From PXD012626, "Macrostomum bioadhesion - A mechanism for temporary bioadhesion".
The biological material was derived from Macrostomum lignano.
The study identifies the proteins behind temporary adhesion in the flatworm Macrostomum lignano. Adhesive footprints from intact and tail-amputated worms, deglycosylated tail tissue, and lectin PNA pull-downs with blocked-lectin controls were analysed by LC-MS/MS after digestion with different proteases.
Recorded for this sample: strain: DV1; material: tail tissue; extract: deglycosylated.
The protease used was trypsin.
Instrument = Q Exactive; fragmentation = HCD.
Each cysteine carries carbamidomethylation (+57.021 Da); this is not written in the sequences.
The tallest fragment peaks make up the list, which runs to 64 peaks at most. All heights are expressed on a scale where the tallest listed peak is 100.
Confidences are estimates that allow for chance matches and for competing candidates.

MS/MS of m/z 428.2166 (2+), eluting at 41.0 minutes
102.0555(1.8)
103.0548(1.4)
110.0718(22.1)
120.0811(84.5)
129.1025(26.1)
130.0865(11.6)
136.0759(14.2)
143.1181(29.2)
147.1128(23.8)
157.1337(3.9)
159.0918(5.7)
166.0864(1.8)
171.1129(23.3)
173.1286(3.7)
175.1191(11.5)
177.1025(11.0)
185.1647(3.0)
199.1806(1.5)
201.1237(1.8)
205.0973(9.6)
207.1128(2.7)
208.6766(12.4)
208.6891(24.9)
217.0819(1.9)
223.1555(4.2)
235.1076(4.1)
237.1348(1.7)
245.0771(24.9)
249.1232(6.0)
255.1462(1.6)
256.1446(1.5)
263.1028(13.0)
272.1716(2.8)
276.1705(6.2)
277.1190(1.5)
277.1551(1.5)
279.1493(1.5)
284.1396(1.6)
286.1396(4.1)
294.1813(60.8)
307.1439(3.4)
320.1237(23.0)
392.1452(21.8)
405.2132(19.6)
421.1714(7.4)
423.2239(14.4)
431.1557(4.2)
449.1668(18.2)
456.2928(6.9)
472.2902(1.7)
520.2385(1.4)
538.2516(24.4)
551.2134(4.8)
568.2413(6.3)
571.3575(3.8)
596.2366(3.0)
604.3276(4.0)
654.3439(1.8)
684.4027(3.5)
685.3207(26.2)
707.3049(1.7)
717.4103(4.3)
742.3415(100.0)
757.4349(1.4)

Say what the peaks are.
147.1128 y1 +K
294.1813 y2 +F
423.2239 y3 +E
538.2516 y4 +D
685.3207 y5 +F
742.3415 y6 +G
171.1129 b2 +LG
129.1025 y1-H2O
130.0865 y1-NH3
276.1705 y2-H2O
277.1551 y2-NH3
405.2132 y3-H2O
520.2385 y4-H2O
143.1181 a2
177.1025 int(GF-CO)
205.0973 int(GF)
217.0819 int(DE-CO)
235.1076 int(FD-CO)
245.0771 int(DE)
249.1232 int(EF-CO)
263.1028 int(FD)
277.1190 int(EF)
320.1237 int(GFD)
392.1452 int(FDE)
449.1668 int(GFDE)
102.0555 imm E
120.0811 imm F

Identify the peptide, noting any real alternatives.
LGFDEFK [99%]

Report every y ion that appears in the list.
y1, y2, y3, y4, y5 and y6.